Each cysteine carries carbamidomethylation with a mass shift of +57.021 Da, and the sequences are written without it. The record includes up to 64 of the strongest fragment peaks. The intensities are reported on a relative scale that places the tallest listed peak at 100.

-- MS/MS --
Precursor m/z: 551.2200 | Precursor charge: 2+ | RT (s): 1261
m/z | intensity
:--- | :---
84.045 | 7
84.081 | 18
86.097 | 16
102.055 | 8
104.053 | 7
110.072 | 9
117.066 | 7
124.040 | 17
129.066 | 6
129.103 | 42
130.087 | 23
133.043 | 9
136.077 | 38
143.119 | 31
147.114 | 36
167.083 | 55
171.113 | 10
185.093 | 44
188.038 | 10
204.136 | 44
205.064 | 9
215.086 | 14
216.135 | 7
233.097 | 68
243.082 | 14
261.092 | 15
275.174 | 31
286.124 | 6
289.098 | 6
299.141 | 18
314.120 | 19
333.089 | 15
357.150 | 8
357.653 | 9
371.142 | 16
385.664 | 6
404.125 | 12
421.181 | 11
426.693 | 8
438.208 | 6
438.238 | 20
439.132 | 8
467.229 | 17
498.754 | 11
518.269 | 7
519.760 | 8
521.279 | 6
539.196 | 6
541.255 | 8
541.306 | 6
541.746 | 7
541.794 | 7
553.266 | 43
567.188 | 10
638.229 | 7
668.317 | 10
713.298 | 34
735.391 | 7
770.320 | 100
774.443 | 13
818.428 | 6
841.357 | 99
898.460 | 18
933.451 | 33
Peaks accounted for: y1 (147.114) | y2 (204.136) | y3 (275.174) | y4 (438.238) | y5 (553.266) | y6 (713.298) | y6(2+) (357.150) | y7 (770.320) | y7(2+) (385.664) | y8 (841.357) | y8(2+) (421.181) | b2 (261.092) | y1-18 (129.103) | y1-17 (130.087) | b2-18 (243.082) | b3-18 (314.120) | b4-18 (371.142) | a1 (102.055) | a2 (233.097) | int(AG) (129.066) | int(AGC) (289.098) | int(GCD) (333.089) | int(AGCD) (404.125) | int(CDY) (439.132) | imm. E-18 (84.045) | imm. K-17 (84.081) | imm. M (104.053) | imm. C(cam) (133.043) | imm. Y (136.077)
Leading candidate: EMAGCDYAGK (prob. 0.99)
PTMs: only the fixed ones
Theoretical neutral mass: 1100.4267 Da
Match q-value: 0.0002
Residues the ladder does not order: E1-M2

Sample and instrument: The sample was prepared from Prevotella intermedia ATCC 25611 = DSM 20706. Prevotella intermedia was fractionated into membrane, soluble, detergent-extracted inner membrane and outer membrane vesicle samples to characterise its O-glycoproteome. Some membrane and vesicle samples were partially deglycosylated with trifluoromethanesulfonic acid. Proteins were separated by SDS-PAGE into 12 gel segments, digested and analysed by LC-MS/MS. Experimental condition: strain: ATCC 25611. The digesting enzyme was trypsin. Which instrument? Orbitrap Fusion Lumos.